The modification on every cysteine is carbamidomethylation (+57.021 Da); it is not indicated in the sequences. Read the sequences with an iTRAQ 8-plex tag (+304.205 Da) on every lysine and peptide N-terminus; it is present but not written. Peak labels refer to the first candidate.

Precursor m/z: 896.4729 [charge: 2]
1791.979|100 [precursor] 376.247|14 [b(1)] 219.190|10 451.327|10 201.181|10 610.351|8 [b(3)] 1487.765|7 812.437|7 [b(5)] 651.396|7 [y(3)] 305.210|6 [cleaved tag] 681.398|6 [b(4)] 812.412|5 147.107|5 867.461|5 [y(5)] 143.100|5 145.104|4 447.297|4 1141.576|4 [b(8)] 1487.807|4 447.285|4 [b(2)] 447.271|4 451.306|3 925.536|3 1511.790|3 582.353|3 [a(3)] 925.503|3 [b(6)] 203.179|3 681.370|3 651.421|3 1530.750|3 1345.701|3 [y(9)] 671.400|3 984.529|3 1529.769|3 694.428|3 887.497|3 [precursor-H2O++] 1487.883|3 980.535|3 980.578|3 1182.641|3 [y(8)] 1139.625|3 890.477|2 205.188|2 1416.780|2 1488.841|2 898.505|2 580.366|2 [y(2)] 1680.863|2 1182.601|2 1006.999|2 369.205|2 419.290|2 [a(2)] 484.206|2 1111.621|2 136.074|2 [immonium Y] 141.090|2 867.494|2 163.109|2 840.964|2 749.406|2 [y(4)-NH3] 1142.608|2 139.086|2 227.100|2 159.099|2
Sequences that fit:
1. AAYAMITDAEK, almost certain
Mods: only the fixed ones | Chemical formula: C65[13C]14H130N18[15N]2O24S | Error: -21.5 ppm | Matched intensity: 54% | Cleavages seen: 8 of 10 | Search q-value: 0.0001 | Observed mass: 1790.931 Da | Residues whose order the peaks leave open: T7-D8, E10-K11

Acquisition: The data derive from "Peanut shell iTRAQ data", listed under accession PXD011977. Source organism: Arachis hypogaea. Recorded for this sample: run type: fraction series; material: shell; extract: high-pH reversed-phase peptide fraction; itraq channels: mixed treatment conditions. For digestion, trypsin was used. Acquisition instrument: TripleTOF 5600.